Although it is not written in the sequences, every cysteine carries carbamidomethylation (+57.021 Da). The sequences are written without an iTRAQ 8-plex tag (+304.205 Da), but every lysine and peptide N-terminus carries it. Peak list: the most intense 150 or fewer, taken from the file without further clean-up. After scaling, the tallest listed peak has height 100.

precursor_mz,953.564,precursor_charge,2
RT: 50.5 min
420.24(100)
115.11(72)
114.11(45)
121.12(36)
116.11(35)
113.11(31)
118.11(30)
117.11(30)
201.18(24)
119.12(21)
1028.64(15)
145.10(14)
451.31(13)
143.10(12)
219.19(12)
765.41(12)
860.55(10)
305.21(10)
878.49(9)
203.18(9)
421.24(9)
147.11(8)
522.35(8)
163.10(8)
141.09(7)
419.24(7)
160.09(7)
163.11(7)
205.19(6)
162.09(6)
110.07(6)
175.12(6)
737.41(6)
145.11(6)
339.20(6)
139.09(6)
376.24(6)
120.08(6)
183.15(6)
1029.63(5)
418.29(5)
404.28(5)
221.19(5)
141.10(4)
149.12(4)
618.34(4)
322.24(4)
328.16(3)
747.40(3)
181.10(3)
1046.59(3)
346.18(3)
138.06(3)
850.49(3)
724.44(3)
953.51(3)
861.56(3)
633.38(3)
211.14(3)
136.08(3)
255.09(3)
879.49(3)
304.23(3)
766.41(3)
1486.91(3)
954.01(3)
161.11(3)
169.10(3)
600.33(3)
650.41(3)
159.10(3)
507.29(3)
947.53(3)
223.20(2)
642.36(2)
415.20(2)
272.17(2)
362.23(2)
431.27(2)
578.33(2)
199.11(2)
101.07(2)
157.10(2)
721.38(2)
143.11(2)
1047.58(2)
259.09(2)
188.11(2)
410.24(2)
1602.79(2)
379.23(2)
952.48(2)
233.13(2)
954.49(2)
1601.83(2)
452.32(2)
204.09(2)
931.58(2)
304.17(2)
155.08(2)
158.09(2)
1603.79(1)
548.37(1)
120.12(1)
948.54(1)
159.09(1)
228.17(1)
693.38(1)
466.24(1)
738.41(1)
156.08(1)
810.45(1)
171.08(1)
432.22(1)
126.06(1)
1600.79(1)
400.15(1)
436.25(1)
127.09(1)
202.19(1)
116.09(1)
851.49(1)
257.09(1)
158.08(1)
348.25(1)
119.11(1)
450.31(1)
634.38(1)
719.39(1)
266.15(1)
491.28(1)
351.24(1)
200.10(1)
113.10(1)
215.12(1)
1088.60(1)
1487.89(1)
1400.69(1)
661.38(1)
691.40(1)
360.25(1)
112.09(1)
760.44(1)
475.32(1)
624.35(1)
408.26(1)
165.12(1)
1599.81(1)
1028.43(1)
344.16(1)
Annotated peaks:
101.07  immonium Q
113.11  tag reporter
114.11  tag reporter
115.11  tag reporter
116.11  tag reporter
117.11  tag reporter
118.11  tag reporter
119.11  tag reporter
119.12  tag reporter
120.12  tag reporter
121.12  tag reporter
266.15  int(PAP)
328.16  int(PTF-H2O)
339.20  int(PIQ)
346.18  int(PTF)
379.23  int(IPAP)
410.24  int(APIQ)
420.24  b1
421.24  b1 13C
451.31  y1
452.32  y1 13C
507.29  int(PAPIQ)
522.35  y2
578.33  int(PAPIQA)
600.33  b3-H2O
618.34  b3
633.38  y3-NH3
634.38  y3-NH3 13C
650.41  y3
737.41  a4
738.41  a4 13C
747.40  b4-H2O
765.41  b4
766.41  b4 13C
850.49  a5
851.49  a5 13C
860.55  y5
878.49  b5
931.58  y6
1028.64  y7
1046.59  b7
1486.91  y11
Peptide call: DPTFIPAPIQAK
Posterior probability: 99%
Theoretical neutral mass: 1905.1185 Da | Matched intensity: 62% | Backbone bonds with an ion: 9 of 11 | Taxon: Homo sapiens

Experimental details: In terms of species, the sample is from Homo sapiens. Sample details: material: uterosacral ligament connective tissue. Protein cleavage by trypsin. MS/MS acquired on Q Exactive.